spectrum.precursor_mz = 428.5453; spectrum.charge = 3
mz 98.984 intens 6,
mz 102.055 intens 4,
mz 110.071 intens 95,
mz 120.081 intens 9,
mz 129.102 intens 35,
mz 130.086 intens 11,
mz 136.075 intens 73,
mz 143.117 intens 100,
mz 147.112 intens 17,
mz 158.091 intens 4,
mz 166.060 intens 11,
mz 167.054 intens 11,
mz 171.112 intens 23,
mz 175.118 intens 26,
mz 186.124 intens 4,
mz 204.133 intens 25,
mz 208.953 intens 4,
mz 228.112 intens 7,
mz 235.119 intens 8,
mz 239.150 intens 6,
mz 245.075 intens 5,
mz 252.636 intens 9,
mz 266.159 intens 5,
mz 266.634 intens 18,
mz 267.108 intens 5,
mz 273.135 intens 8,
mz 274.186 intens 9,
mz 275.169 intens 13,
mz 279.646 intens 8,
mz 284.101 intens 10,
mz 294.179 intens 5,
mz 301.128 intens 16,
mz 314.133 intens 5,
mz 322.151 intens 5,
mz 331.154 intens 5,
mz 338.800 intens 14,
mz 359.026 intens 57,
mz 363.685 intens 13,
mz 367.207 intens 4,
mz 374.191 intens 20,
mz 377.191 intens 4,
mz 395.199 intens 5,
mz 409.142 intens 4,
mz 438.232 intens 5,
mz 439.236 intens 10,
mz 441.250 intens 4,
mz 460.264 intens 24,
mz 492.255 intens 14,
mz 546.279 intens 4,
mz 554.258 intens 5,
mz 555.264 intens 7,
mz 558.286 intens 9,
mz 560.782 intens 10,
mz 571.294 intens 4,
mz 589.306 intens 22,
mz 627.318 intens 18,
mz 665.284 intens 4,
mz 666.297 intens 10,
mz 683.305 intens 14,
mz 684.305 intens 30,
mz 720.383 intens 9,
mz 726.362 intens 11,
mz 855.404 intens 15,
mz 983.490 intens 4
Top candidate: YHKEHEWVR
Conf.: high
Molecular formula: C59H82N18O15
Precursor error: -5.2 ppm
Explained intensity: 40%
Bonds covered: 8 of 8
Species: Nitrospira moscoviensis
Precursor neutral mass: 1282.614 Da
Interpreted peaks: 175.12 [y1], 274.19 [y2], 460.26 [y3], 589.31 [y4], 726.36 [y5], 363.69 [y5++], 855.40 [y6], 492.26 [y7++], 560.78 [y8++], 374.19 [y8+++], 301.13 [b2], 555.26 [b8++], 158.09 [y1-NH3], 571.29 [y4-H2O], 273.14 [a2], 377.19 [HKE-H2O internal], 395.20 [HKE internal], 102.06 [E immonium], 110.07 [H immonium], 136.08 [Y immonium]

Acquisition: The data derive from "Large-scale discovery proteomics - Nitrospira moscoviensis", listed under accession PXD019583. Species of origin: Nitrospira moscoviensis. Sample conditions: run type: fraction series; strain: M-1; genome: NZ_CP011801.1; material: cells; medium: NOB mineral salts medium with nitrite; setting: membrane bioreactor, steady state; extract: soluble protein fraction, high pH reversed-phase fractionated; fraction: high pH fraction 8. Digestion protease: trypsin. Instrument | Q Exactive.